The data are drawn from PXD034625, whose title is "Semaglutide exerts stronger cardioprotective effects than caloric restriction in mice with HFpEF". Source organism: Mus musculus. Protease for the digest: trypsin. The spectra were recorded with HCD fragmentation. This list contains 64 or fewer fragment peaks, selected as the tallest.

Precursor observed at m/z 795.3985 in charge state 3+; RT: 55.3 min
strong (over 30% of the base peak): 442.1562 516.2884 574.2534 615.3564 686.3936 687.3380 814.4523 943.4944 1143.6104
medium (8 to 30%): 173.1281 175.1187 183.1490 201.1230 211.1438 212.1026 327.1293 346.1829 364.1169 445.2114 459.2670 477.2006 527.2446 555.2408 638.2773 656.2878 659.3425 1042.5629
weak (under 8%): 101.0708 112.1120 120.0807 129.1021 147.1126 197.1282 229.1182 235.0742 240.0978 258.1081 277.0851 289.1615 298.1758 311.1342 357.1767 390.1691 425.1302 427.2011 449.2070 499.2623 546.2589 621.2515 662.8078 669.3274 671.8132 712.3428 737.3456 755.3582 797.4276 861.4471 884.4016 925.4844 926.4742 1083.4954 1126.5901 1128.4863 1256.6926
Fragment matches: {"175.1187": "y1", "289.1615": "y2", "346.1829": "y3", "459.2670": "y4", "516.2884": "y5", "615.3564": "y6", "686.3936": "y7", "814.4523": "y8", "943.4944": "y9", "1042.5629": "y10", "1143.6104": "y11", "1256.6926": "y12", "211.1438": "b2", "298.1758": "b3", "445.2114": "b4", "574.2534": "b5", "687.3380": "b6", "1128.4863": "b10", "499.2623": "y5-NH3", "797.4276": "y8-NH3", "925.4844": "y9-H2O", "926.4742": "y9-NH3", "1126.5901": "y11-NH3", "427.2011": "b4-H2O", "669.3274": "b6-H2O", "112.1120": "a1", "183.1490": "a2", "546.2589": "a5", "659.3425": "a6", "173.1281": "internal TV-CO", "201.1230": "internal TV", "212.1026": "internal PN", "229.1182": "internal DI", "235.0742": "internal SM(+15.99)", "240.0978": "internal EQ-H2O", "258.1081": "internal EQ", "277.0851": "internal M(+15.99)E", "327.1293": "internal PND", "357.1767": "internal VEQ", "364.1169": "internal SM(+15.99)E", "390.1691": "internal M(+15.99)EI", "442.1562": "internal PNDD", "477.2006": "internal SM(+15.99)EI", "555.2408": "internal PNDDI", "656.2878": "internal PNDDIT", "101.0708": "imm(Q)"}
ID: (+26.02)-IASM(+15.99)EIPNDDITVEQAVGLGNR
Estimated probability: 90%
Other contenders: -
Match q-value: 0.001
Protein match: Leukemia inhibitory factor receptor (Lifr, P42703)
Position in protein: 616-637
Organism: Mus musculus